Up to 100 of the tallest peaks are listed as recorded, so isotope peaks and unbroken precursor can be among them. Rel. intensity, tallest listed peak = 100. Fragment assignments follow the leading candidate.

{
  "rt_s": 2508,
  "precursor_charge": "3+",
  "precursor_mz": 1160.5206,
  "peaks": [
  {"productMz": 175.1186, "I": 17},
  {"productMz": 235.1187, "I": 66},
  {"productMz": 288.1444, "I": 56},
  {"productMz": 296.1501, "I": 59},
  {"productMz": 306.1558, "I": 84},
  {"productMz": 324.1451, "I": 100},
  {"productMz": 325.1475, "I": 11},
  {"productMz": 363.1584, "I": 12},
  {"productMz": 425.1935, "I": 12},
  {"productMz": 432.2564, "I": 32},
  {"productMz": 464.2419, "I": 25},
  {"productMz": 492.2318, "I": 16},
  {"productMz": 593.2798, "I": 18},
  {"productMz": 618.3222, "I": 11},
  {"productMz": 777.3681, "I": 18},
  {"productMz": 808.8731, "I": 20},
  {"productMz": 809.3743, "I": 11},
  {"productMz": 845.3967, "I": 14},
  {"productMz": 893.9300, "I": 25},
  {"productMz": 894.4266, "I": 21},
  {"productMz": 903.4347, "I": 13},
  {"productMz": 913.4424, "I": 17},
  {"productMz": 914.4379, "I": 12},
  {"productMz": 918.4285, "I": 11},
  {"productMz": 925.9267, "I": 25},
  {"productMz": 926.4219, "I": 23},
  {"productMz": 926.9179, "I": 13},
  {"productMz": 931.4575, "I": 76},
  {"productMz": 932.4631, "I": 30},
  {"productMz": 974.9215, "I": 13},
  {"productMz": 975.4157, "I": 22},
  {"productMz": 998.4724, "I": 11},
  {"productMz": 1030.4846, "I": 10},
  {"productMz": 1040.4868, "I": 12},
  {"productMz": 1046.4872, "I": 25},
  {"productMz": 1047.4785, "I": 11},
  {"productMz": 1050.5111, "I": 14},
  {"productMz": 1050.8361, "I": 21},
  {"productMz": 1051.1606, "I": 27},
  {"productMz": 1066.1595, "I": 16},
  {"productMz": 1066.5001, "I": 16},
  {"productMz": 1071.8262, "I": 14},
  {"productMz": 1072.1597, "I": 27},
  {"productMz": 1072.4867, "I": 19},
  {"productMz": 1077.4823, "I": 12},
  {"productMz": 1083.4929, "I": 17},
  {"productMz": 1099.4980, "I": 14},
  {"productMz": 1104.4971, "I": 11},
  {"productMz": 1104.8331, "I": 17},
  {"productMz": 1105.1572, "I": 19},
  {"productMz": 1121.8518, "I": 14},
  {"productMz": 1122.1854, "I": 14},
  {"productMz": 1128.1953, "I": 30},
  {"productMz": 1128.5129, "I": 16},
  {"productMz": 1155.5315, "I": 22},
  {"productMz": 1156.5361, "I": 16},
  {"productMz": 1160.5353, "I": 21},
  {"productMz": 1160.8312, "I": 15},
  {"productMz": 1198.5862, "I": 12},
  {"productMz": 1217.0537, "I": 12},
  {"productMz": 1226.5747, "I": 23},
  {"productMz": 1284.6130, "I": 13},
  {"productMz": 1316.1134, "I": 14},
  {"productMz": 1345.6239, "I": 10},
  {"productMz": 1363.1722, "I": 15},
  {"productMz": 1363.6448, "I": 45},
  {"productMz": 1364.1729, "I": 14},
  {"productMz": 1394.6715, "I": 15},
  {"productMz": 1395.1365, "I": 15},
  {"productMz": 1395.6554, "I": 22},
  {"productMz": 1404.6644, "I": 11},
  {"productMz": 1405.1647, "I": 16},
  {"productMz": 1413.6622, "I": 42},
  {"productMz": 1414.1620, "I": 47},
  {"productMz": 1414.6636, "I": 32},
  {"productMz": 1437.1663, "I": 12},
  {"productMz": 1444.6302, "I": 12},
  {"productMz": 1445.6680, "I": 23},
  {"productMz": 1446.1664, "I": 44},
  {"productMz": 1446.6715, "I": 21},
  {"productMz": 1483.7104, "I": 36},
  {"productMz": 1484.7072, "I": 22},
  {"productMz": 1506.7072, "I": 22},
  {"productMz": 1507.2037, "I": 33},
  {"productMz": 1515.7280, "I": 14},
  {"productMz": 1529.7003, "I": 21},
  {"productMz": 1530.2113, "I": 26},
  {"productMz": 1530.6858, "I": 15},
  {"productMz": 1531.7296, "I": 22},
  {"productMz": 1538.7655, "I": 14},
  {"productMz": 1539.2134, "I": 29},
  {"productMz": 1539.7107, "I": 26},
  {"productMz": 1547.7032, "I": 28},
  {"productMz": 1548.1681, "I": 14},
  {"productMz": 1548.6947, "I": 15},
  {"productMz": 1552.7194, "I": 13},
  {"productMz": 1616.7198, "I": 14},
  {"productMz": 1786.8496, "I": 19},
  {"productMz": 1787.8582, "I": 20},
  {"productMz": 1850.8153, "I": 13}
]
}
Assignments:
175.1186	y1+
288.1444	b3-H2O+
306.1558	b3+
425.1935	int(HWT)
432.2564	y4+
464.2419	a4+
492.2318	b4+
593.2798	b5+
618.3222	y6+
808.8731	y16-H3PO4++
809.3743	y16-H3PO4++ M+1
913.4424	y10-H2O+
914.4379	y10-H2O+ M+1
925.9267	y18-H3PO4++
926.4219	y18-H3PO4++ M+1
926.9179	y18-H3PO4++ M+2
931.4575	y10+
932.4631	y10+ M+1
974.9215	y18++
975.4157	y18++ M+1
1046.4872	y11+
1104.4971	b21-H3PO4++
1316.1134	y26-H3PO4++
1394.6715	b14+
1395.1365	y28-H3PO4++
1445.6680	y29-H3PO4++
1446.1664	y29-H3PO4++ M+1
1446.6715	y29-H3PO4++ M+2
1483.7104	y15-CH4SO+
1484.7072	y15-CH4SO+ M+1
1529.7003	y15-H2O+
1531.7296	b15+
1547.7032	y15+
1548.6947	y15+ M+1
1616.7198	y16-H3PO4+
Best hit: APHWTSASLTEAAAHPHS[Phospho]PEM[Oxidation]KDQGGAGEGLSR
Posterior probability: 0.90
Modified residues: phosphorylation on S18 and oxidation on M21
Molecular formula: C143H220N45O53PS
Monoisotopic mass: 3478.5361 Da
Precursor error: +1.1 ppm
Explained intensity: 39%
Taxon: Mus musculus
Observed mass: 3478.540 Da
Residues whose order the peaks leave open: A1-H3, S6-A14, P16-S18, P19-K22, Q24-A27, G28-E29, G30-S32

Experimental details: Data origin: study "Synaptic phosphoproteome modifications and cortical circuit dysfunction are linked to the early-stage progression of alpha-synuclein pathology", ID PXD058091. Sample organism: Mus musculus. The sample: strain: C57; material: sensorimotor cortex homogenate; treatment: alpha-synuclein preformed fibrils; time: 3 months post-injection; extract: phosphopeptide enrichment (PolyMAC). Proteins were digested with trypsin. Instrument: Orbitrap Fusion Lumos (fragmentation by HCD).